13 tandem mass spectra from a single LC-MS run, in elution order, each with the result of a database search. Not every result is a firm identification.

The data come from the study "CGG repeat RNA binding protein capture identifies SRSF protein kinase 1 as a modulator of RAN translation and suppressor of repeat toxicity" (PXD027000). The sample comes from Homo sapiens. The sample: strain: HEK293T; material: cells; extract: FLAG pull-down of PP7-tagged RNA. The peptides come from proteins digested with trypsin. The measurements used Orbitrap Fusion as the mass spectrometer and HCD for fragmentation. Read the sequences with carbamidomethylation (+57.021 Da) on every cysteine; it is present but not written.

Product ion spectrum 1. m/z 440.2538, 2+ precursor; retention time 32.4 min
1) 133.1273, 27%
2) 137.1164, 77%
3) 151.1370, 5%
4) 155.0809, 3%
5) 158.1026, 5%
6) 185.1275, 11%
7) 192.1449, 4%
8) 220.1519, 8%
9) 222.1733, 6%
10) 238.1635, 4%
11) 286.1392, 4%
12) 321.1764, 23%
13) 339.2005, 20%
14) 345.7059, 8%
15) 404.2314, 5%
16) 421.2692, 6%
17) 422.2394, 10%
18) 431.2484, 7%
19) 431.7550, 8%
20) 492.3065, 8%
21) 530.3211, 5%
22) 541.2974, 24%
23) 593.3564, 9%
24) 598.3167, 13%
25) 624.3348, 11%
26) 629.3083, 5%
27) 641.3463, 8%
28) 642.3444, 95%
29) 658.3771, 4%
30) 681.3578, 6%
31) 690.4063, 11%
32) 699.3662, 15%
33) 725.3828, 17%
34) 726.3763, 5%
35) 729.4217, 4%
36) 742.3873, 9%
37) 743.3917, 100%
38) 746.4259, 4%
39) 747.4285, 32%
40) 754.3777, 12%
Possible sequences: {"K[Label:13C(6)15N(2)]TTTTPGR[Label:13C(6)15N(4)]": 0.99}
Annotation:
1) 133.1273, 27% none
2) 137.1164, 77% none
3) 151.1370, 5% none
4) 155.0809, 3% int. PG
5) 158.1026, 5% none
6) 185.1275, 11% y1
7) 192.1449, 4% none
8) 220.1519, 8% b2-H2O
9) 222.1733, 6% none
10) 238.1635, 4% b2
11) 286.1392, 4% none
12) 321.1764, 23% none
13) 339.2005, 20% y3
14) 345.7059, 8% none
15) 404.2314, 5% none
16) 421.2692, 6% none
17) 422.2394, 10% y4-H2O
18) 431.2484, 7% precursor-H2O 2+
19) 431.7550, 8% none
20) 492.3065, 8% none
21) 530.3211, 5% none
22) 541.2974, 24% none
23) 593.3564, 9% none
24) 598.3167, 13% none
25) 624.3348, 11% y6-H2O
26) 629.3083, 5% none
27) 641.3463, 8% none
28) 642.3444, 95% y6
29) 658.3771, 4% none
30) 681.3578, 6% none
31) 690.4063, 11% none
32) 699.3662, 15% none
33) 725.3828, 17% y7-H2O
34) 726.3763, 5% none
35) 729.4217, 4% none
36) 742.3873, 9% none
37) 743.3917, 100% y7
38) 746.4259, 4% none
39) 747.4285, 32% none
40) 754.3777, 12% none

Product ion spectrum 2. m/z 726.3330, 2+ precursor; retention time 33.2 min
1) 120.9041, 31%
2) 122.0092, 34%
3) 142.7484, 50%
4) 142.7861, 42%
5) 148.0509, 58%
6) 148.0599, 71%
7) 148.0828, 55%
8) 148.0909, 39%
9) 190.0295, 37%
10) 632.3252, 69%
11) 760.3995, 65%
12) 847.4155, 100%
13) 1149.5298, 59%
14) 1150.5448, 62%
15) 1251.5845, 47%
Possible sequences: {"NSTSSQSQTSTASR[Label:13C(6)15N(4)]": 0.60}
Annotation:
1) 120.9041, 31% none
2) 122.0092, 34% none
3) 142.7484, 50% none
4) 142.7861, 42% none
5) 148.0509, 58% none
6) 148.0599, 71% none
7) 148.0828, 55% none
8) 148.0909, 39% none
9) 190.0295, 37% none
10) 632.3252, 69% y6
11) 760.3995, 65% none
12) 847.4155, 100% y8
13) 1149.5298, 59% y11
14) 1150.5448, 62% none
15) 1251.5845, 47% none

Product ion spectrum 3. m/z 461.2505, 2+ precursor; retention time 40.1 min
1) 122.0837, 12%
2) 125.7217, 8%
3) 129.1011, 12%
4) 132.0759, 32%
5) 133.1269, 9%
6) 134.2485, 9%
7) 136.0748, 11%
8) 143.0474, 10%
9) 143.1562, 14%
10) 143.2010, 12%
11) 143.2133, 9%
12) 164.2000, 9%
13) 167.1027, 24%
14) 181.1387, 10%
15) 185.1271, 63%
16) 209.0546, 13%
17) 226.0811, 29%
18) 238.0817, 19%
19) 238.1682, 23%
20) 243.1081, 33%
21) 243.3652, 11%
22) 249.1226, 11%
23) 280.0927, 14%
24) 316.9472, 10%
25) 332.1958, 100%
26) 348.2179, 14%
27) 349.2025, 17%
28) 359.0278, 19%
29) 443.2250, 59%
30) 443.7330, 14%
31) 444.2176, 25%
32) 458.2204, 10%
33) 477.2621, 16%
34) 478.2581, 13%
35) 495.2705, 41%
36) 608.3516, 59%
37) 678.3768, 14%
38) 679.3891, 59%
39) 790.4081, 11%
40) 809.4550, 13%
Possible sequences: {"NQALEQSK[Label:2H(4)]": 0.99}
Annotation:
1) 122.0837, 12% none
2) 125.7217, 8% none
3) 129.1011, 12% none
4) 132.0759, 32% none
5) 133.1269, 9% y1-H2O
6) 134.2485, 9% none
7) 136.0748, 11% none
8) 143.0474, 10% none
9) 143.1562, 14% none
10) 143.2010, 12% none
11) 143.2133, 9% none
12) 164.2000, 9% none
13) 167.1027, 24% none
14) 181.1387, 10% none
15) 185.1271, 63% none
16) 209.0546, 13% none
17) 226.0811, 29% b2-NH3
18) 238.0817, 19% none
19) 238.1682, 23% y2
20) 243.1081, 33% b2
21) 243.3652, 11% none
22) 249.1226, 11% none
23) 280.0927, 14% none
24) 316.9472, 10% none
25) 332.1958, 100% none
26) 348.2179, 14% y3-H2O
27) 349.2025, 17% y3-NH3
28) 359.0278, 19% none
29) 443.2250, 59% none
30) 443.7330, 14% none
31) 444.2176, 25% none
32) 458.2204, 10% int. LEQS
33) 477.2621, 16% y4-H2O
34) 478.2581, 13% none
35) 495.2705, 41% y4
36) 608.3516, 59% y5
37) 678.3768, 14% none
38) 679.3891, 59% y6
39) 790.4081, 11% none
40) 809.4550, 13% none

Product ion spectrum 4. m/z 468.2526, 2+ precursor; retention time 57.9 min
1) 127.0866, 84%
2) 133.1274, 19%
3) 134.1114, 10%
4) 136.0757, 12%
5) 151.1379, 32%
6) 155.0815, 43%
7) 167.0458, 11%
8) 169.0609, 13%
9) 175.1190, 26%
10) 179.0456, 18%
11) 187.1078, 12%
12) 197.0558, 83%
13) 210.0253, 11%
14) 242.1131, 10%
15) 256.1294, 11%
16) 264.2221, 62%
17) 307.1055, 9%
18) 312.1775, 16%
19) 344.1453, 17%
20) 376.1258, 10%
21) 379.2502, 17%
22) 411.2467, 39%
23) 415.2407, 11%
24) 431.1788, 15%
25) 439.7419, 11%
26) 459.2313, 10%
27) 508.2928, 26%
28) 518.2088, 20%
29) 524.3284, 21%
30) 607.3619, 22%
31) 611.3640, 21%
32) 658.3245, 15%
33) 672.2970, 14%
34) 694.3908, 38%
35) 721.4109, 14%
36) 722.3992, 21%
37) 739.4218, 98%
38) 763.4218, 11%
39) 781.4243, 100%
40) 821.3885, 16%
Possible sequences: {"GPSSVEDIK[Label:2H(4)]": 0.99}
Annotation:
1) 127.0866, 84% a2
2) 133.1274, 19% y1-H2O
3) 134.1114, 10% y1-NH3
4) 136.0757, 12% none
5) 151.1379, 32% y1
6) 155.0815, 43% b2
7) 167.0458, 11% none
8) 169.0609, 13% none
9) 175.1190, 26% none
10) 179.0456, 18% none
11) 187.1078, 12% int. SV
12) 197.0558, 83% none
13) 210.0253, 11% none
14) 242.1131, 10% b3
15) 256.1294, 11% none
16) 264.2221, 62% y2
17) 307.1055, 9% none
18) 312.1775, 16% none
19) 344.1453, 17% int. VED
20) 376.1258, 10% none
21) 379.2502, 17% y3
22) 411.2467, 39% none
23) 415.2407, 11% none
24) 431.1788, 15% int. SVED
25) 439.7419, 11% y8 2+
26) 459.2313, 10% none
27) 508.2928, 26% y4
28) 518.2088, 20% none
29) 524.3284, 21% none
30) 607.3619, 22% y5
31) 611.3640, 21% none
32) 658.3245, 15% none
33) 672.2970, 14% none
34) 694.3908, 38% y6
35) 721.4109, 14% none
36) 722.3992, 21% none
37) 739.4218, 98% none
38) 763.4218, 11% none
39) 781.4243, 100% y7
40) 821.3885, 16% none

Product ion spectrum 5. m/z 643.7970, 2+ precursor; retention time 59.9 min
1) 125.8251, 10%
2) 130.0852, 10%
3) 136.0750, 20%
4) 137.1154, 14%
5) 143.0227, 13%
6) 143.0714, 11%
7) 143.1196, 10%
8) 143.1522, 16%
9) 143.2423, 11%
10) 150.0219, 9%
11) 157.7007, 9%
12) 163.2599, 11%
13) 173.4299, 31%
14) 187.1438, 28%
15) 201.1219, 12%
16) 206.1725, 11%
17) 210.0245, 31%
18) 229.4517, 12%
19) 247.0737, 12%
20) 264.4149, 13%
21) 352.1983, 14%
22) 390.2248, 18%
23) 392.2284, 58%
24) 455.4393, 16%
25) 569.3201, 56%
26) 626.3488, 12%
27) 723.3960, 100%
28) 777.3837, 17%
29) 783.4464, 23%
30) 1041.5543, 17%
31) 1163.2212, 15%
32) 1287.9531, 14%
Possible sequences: {"MDSTEPPYSQK[Label:2H(4)]": 0.65}
Annotation:
1) 125.8251, 10% none
2) 130.0852, 10% none
3) 136.0750, 20% imm(Y)
4) 137.1154, 14% none
5) 143.0227, 13% none
6) 143.0714, 11% none
7) 143.1196, 10% none
8) 143.1522, 16% none
9) 143.2423, 11% none
10) 150.0219, 9% none
11) 157.7007, 9% none
12) 163.2599, 11% none
13) 173.4299, 31% none
14) 187.1438, 28% none
15) 201.1219, 12% none
16) 206.1725, 11% none
17) 210.0245, 31% none
18) 229.4517, 12% none
19) 247.0737, 12% b2
20) 264.4149, 13% none
21) 352.1983, 14% none
22) 390.2248, 18% none
23) 392.2284, 58% none
24) 455.4393, 16% none
25) 569.3201, 56% none
26) 626.3488, 12% y5
27) 723.3960, 100% y6
28) 777.3837, 17% none
29) 783.4464, 23% none
30) 1041.5543, 17% none
31) 1163.2212, 15% none
32) 1287.9531, 14% none

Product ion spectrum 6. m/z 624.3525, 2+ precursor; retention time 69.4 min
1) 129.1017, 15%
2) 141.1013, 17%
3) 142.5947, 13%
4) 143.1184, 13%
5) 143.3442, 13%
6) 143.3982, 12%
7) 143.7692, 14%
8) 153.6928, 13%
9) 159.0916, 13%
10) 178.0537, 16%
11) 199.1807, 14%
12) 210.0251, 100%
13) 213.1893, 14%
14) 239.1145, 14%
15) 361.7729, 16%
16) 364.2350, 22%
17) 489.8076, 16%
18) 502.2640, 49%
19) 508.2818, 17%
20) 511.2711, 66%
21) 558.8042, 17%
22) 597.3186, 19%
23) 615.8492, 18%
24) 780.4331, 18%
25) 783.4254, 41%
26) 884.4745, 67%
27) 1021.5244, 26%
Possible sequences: {"IIHTSVWAGQK[Label:13C(6)15N(2)]": 0.75}
Annotation:
1) 129.1017, 15% none
2) 141.1013, 17% none
3) 142.5947, 13% none
4) 143.1184, 13% none
5) 143.3442, 13% none
6) 143.3982, 12% none
7) 143.7692, 14% none
8) 153.6928, 13% none
9) 159.0916, 13% imm(W)
10) 178.0537, 16% none
11) 199.1807, 14% a2
12) 210.0251, 100% none
13) 213.1893, 14% none
14) 239.1145, 14% int. HT
15) 361.7729, 16% none
16) 364.2350, 22% b3
17) 489.8076, 16% none
18) 502.2640, 49% y9-H2O 2+
19) 508.2818, 17% none
20) 511.2711, 66% y9 2+
21) 558.8042, 17% y10-H2O 2+
22) 597.3186, 19% y5
23) 615.8492, 18% precursor-NH3 2+
24) 780.4331, 18% none
25) 783.4254, 41% y7
26) 884.4745, 67% y8
27) 1021.5244, 26% y9

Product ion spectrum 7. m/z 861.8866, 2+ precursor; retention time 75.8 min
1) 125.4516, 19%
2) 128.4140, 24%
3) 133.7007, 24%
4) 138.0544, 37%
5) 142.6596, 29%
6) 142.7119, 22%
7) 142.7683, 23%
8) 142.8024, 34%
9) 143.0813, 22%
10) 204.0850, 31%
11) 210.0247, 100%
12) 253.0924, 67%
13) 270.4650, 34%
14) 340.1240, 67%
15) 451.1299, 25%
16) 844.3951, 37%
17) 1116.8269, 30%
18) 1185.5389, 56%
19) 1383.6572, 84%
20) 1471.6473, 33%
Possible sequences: {"DHSPTPSVFNSDEER[Label:13C(6)]": 0.60}
Annotation:
1) 125.4516, 19% none
2) 128.4140, 24% none
3) 133.7007, 24% none
4) 138.0544, 37% none
5) 142.6596, 29% none
6) 142.7119, 22% none
7) 142.7683, 23% none
8) 142.8024, 34% none
9) 143.0813, 22% none
10) 204.0850, 31% none
11) 210.0247, 100% none
12) 253.0924, 67% b2
13) 270.4650, 34% none
14) 340.1240, 67% b3
15) 451.1299, 25% none
16) 844.3951, 37% none
17) 1116.8269, 30% none
18) 1185.5389, 56% y10
19) 1383.6572, 84% y12
20) 1471.6473, 33% none

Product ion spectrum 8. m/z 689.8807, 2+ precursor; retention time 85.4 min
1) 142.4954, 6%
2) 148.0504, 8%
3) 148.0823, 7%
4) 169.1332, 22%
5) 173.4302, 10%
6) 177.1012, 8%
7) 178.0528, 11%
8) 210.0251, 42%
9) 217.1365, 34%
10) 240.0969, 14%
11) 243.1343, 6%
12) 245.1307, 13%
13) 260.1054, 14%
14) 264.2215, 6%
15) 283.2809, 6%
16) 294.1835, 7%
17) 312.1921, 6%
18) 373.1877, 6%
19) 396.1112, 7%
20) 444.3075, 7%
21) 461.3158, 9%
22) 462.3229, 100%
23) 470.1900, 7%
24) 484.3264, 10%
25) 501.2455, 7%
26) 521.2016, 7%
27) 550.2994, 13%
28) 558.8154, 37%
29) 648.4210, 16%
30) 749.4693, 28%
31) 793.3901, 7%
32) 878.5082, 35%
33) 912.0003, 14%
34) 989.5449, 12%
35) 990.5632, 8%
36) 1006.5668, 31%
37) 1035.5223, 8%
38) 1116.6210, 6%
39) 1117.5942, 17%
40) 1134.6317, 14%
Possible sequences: {"IMQQETSVPTLK[Label:2H(4)]": 0.99}
Annotation:
1) 142.4954, 6% none
2) 148.0504, 8% none
3) 148.0823, 7% none
4) 169.1332, 22% none
5) 173.4302, 10% none
6) 177.1012, 8% none
7) 178.0528, 11% none
8) 210.0251, 42% none
9) 217.1365, 34% a2
10) 240.0969, 14% none
11) 243.1343, 6% none
12) 245.1307, 13% b2
13) 260.1054, 14% int. MQ
14) 264.2215, 6% y2
15) 283.2809, 6% none
16) 294.1835, 7% none
17) 312.1921, 6% int. PTL
18) 373.1877, 6% b3
19) 396.1112, 7% none
20) 444.3075, 7% y4-H2O
21) 461.3158, 9% none
22) 462.3229, 100% y4
23) 470.1900, 7% none
24) 484.3264, 10% none
25) 501.2455, 7% b4
26) 521.2016, 7% none
27) 550.2994, 13% none
28) 558.8154, 37% y10-H2O 2+
29) 648.4210, 16% y6
30) 749.4693, 28% y7
31) 793.3901, 7% none
32) 878.5082, 35% y8
33) 912.0003, 14% none
34) 989.5449, 12% y9-NH3
35) 990.5632, 8% none
36) 1006.5668, 31% y9
37) 1035.5223, 8% none
38) 1116.6210, 6% y10-H2O
39) 1117.5942, 17% y10-NH3
40) 1134.6317, 14% y10

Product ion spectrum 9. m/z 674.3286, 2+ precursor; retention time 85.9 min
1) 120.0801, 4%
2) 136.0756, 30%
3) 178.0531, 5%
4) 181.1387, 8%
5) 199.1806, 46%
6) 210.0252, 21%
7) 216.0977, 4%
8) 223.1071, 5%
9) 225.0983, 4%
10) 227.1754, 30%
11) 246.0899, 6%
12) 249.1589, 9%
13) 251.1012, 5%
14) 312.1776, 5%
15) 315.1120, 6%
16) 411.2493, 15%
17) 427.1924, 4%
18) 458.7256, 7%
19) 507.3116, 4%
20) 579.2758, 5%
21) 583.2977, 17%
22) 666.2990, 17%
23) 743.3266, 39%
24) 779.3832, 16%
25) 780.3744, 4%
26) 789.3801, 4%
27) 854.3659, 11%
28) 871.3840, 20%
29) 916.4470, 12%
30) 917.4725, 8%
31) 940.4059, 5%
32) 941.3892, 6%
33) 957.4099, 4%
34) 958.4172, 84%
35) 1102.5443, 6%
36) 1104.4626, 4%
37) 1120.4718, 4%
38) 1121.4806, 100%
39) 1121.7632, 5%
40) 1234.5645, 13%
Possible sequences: {"ILYSQCGDVMR[Label:13C(6)]": 0.99}
Annotation:
1) 120.0801, 4% none
2) 136.0756, 30% imm(Y)
3) 178.0531, 5% none
4) 181.1387, 8% y1
5) 199.1806, 46% a2
6) 210.0252, 21% none
7) 216.0977, 4% int. SQ
8) 223.1071, 5% int. YS-CO
9) 225.0983, 4% none
10) 227.1754, 30% b2
11) 246.0899, 6% none
12) 249.1589, 9% none
13) 251.1012, 5% int. YS
14) 312.1776, 5% y2
15) 315.1120, 6% none
16) 411.2493, 15% y3
17) 427.1924, 4% y7-H2O 2+
18) 458.7256, 7% none
19) 507.3116, 4% none
20) 579.2758, 5% none
21) 583.2977, 17% y5
22) 666.2990, 17% none
23) 743.3266, 39% y6
24) 779.3832, 16% none
25) 780.3744, 4% none
26) 789.3801, 4% none
27) 854.3659, 11% y7-NH3
28) 871.3840, 20% y7
29) 916.4470, 12% none
30) 917.4725, 8% none
31) 940.4059, 5% y8-H2O
32) 941.3892, 6% y8-NH3
33) 957.4099, 4% none
34) 958.4172, 84% y8
35) 1102.5443, 6% none
36) 1104.4626, 4% y9-NH3
37) 1120.4718, 4% none
38) 1121.4806, 100% y9
39) 1121.7632, 5% none
40) 1234.5645, 13% y10

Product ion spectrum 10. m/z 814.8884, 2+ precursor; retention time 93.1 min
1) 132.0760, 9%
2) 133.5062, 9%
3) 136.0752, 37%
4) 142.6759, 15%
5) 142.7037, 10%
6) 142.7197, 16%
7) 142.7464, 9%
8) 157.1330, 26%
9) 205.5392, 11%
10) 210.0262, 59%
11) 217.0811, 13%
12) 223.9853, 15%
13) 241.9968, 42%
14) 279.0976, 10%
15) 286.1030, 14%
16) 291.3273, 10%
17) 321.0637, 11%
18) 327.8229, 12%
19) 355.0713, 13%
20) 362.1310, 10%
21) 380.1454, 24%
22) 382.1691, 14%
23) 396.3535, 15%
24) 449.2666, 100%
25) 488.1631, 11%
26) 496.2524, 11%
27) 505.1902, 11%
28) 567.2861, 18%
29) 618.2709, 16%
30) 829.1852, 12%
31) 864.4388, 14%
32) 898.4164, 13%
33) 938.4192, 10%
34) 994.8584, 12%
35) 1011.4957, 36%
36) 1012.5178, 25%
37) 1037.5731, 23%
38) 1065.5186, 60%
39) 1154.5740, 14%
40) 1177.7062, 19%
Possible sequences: {"SSDTNIFDSNVPSNK[Label:2H(4)]": 0.85}
Annotation:
1) 132.0760, 9% none
2) 133.5062, 9% none
3) 136.0752, 37% none
4) 142.6759, 15% none
5) 142.7037, 10% none
6) 142.7197, 16% none
7) 142.7464, 9% none
8) 157.1330, 26% none
9) 205.5392, 11% none
10) 210.0262, 59% none
11) 217.0811, 13% none
12) 223.9853, 15% none
13) 241.9968, 42% none
14) 279.0976, 10% none
15) 286.1030, 14% none
16) 291.3273, 10% none
17) 321.0637, 11% none
18) 327.8229, 12% none
19) 355.0713, 13% none
20) 362.1310, 10% none
21) 380.1454, 24% none
22) 382.1691, 14% none
23) 396.3535, 15% none
24) 449.2666, 100% y4
25) 488.1631, 11% b5-NH3
26) 496.2524, 11% none
27) 505.1902, 11% b5
28) 567.2861, 18% none
29) 618.2709, 16% b6
30) 829.1852, 12% none
31) 864.4388, 14% y8
32) 898.4164, 13% none
33) 938.4192, 10% none
34) 994.8584, 12% none
35) 1011.4957, 36% none
36) 1012.5178, 25% none
37) 1037.5731, 23% none
38) 1065.5186, 60% none
39) 1154.5740, 14% none
40) 1177.7062, 19% none

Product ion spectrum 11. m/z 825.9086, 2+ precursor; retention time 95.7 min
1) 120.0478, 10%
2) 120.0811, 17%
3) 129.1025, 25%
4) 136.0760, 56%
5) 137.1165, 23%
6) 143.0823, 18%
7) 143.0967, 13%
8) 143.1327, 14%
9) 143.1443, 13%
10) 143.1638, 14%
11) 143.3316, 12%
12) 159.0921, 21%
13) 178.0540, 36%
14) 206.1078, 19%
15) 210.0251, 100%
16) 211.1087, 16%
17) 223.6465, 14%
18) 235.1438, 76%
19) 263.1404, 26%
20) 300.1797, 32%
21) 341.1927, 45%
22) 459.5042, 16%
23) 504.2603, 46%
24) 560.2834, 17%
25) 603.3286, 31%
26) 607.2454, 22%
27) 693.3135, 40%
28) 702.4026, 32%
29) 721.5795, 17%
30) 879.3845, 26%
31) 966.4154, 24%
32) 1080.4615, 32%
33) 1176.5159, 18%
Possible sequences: {"VYETDNNIVVYK[Label:13C(6)15N(2)]GE": 0.90}
Annotation:
1) 120.0478, 10% none
2) 120.0811, 17% none
3) 129.1025, 25% none
4) 136.0760, 56% imm(Y)
5) 137.1165, 23% none
6) 143.0823, 18% none
7) 143.0967, 13% none
8) 143.1327, 14% none
9) 143.1443, 13% none
10) 143.1638, 14% none
11) 143.3316, 12% none
12) 159.0921, 21% none
13) 178.0540, 36% none
14) 206.1078, 19% none
15) 210.0251, 100% none
16) 211.1087, 16% none
17) 223.6465, 14% none
18) 235.1438, 76% a2
19) 263.1404, 26% b2
20) 300.1797, 32% none
21) 341.1927, 45% y3
22) 459.5042, 16% none
23) 504.2603, 46% y4
24) 560.2834, 17% none
25) 603.3286, 31% y5
26) 607.2454, 22% none
27) 693.3135, 40% none
28) 702.4026, 32% y6
29) 721.5795, 17% none
30) 879.3845, 26% none
31) 966.4154, 24% none
32) 1080.4615, 32% none
33) 1176.5159, 18% none

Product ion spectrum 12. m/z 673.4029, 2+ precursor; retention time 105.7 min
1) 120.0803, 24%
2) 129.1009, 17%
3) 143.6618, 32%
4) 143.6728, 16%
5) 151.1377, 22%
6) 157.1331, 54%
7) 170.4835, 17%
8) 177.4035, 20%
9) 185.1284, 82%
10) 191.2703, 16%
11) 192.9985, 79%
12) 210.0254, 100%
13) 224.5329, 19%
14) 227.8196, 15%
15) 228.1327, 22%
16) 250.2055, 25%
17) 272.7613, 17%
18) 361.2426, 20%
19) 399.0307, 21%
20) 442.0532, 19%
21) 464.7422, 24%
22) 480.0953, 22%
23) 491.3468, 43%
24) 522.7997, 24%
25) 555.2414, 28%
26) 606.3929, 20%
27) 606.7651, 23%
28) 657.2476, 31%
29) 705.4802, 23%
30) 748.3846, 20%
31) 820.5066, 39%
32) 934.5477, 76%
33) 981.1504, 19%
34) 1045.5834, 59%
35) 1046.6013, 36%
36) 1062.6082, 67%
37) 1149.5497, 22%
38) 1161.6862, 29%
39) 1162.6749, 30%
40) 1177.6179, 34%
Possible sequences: {"ALVQNDTLLQVK[Label:2H(4)]": 0.99}
Annotation:
1) 120.0803, 24% none
2) 129.1009, 17% none
3) 143.6618, 32% none
4) 143.6728, 16% none
5) 151.1377, 22% y1
6) 157.1331, 54% a2
7) 170.4835, 17% none
8) 177.4035, 20% none
9) 185.1284, 82% b2
10) 191.2703, 16% none
11) 192.9985, 79% none
12) 210.0254, 100% none
13) 224.5329, 19% none
14) 227.8196, 15% none
15) 228.1327, 22% int. VQ
16) 250.2055, 25% y2
17) 272.7613, 17% none
18) 361.2426, 20% none
19) 399.0307, 21% none
20) 442.0532, 19% none
21) 464.7422, 24% none
22) 480.0953, 22% none
23) 491.3468, 43% y4
24) 522.7997, 24% y9-H2O 2+
25) 555.2414, 28% none
26) 606.3929, 20% none
27) 606.7651, 23% none
28) 657.2476, 31% none
29) 705.4802, 23% y6
30) 748.3846, 20% none
31) 820.5066, 39% y7
32) 934.5477, 76% y8
33) 981.1504, 19% none
34) 1045.5834, 59% y9-NH3
35) 1046.6013, 36% none
36) 1062.6082, 67% y9
37) 1149.5497, 22% none
38) 1161.6862, 29% y10
39) 1162.6749, 30% none
40) 1177.6179, 34% none

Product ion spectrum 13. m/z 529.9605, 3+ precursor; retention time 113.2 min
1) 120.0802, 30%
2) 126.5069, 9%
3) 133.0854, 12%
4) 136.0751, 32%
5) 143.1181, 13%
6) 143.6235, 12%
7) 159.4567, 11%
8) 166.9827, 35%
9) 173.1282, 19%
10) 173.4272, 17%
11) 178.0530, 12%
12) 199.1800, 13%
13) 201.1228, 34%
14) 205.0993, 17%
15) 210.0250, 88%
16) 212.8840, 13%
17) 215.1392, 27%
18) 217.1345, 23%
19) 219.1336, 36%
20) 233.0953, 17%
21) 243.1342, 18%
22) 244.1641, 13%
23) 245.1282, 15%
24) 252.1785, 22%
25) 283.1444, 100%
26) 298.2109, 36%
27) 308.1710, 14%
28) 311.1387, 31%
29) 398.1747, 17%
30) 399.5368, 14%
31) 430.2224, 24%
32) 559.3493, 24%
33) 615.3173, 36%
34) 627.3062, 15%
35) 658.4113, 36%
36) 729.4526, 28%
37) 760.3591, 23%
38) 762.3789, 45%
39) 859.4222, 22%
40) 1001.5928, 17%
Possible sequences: {"IETMLGDVAVAVHPK[Label:13C(6)15N(2)]": 0.60}
Annotation:
1) 120.0802, 30% none
2) 126.5069, 9% none
3) 133.0854, 12% none
4) 136.0751, 32% none
5) 143.1181, 13% none
6) 143.6235, 12% none
7) 159.4567, 11% none
8) 166.9827, 35% none
9) 173.1282, 19% none
10) 173.4272, 17% none
11) 178.0530, 12% none
12) 199.1800, 13% none
13) 201.1228, 34% none
14) 205.0993, 17% none
15) 210.0250, 88% none
16) 212.8840, 13% none
17) 215.1392, 27% a2
18) 217.1345, 23% none
19) 219.1336, 36% none
20) 233.0953, 17% none
21) 243.1342, 18% b2
22) 244.1641, 13% none
23) 245.1282, 15% none
24) 252.1785, 22% y2
25) 283.1444, 100% none
26) 298.2109, 36% none
27) 308.1710, 14% int. AVH
28) 311.1387, 31% none
29) 398.1747, 17% none
30) 399.5368, 14% none
31) 430.2224, 24% none
32) 559.3493, 24% y5
33) 615.3173, 36% none
34) 627.3062, 15% b6-H2O
35) 658.4113, 36% y6
36) 729.4526, 28% y7
37) 760.3591, 23% b7
38) 762.3789, 45% none
39) 859.4222, 22% b8
40) 1001.5928, 17% none